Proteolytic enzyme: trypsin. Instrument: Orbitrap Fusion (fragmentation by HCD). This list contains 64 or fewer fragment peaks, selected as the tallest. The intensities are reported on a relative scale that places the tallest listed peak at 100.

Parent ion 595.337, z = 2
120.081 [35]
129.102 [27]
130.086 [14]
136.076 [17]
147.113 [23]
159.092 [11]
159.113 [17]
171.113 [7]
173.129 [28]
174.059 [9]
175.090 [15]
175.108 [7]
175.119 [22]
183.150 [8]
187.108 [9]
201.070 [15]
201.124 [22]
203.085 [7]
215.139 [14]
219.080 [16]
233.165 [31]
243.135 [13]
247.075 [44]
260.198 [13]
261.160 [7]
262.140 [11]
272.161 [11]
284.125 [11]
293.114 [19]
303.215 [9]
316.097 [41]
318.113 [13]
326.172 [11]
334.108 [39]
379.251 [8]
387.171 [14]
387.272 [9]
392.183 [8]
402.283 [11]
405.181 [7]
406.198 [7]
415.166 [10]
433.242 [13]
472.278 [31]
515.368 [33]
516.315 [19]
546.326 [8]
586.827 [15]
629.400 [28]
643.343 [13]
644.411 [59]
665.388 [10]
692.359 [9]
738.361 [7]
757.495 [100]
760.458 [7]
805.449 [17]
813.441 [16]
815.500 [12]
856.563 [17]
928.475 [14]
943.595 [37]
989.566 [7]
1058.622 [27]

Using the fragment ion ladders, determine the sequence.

The 2+ precursor ion, m/z 595.337, has neutral mass 1188.659 Da.

y ladder (C-terminus first), start = water + proton (19.018):
y1 147.113: +128.095 = K
y2 303.215: +156.102 = R
y3 402.283: +99.068 = V
y4 515.368: +113.085 = L/I
y5 644.411: +129.043 = E
y6 757.495: +113.084 = L/I
y7 856.563: +99.068 = V
y8 943.595: +87.032 = S
y9 1058.622: +115.027 = D
Delta (MH+ - last y): 131.04 = M

For the b series, read from the N-terminus and start from a proton (1.007):
b2 247.075: +246.068 = a gap that fits D + M (order open)
b3 334.108: +87.033 = S

The match is the peptide MDSVLELVRK. Its calculated mass is 1188.654 Da. The mass differences alone cannot distinguish L from I.

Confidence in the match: confident, 99%
Fragment ions: 147.113 (y1); 303.215 (y2); 402.283 (y3); 515.368 (y4); 644.411 (y5); 757.495 (y6); 379.251 (y6^2); 856.563 (y7); 943.595 (y8); 1058.622 (y9); 247.075 (b2); 334.108 (b3); 129.102 (y1-H2O); 130.086 (y1-NH3); 316.097 (b3-H2O); 415.166 (b4-H2O); 219.080 (a2); 586.827 (parent-NH3^2); 159.113 (SV-CO internal); 187.108 (SV internal); 215.139 (LE-CO internal); 243.135 (LE internal)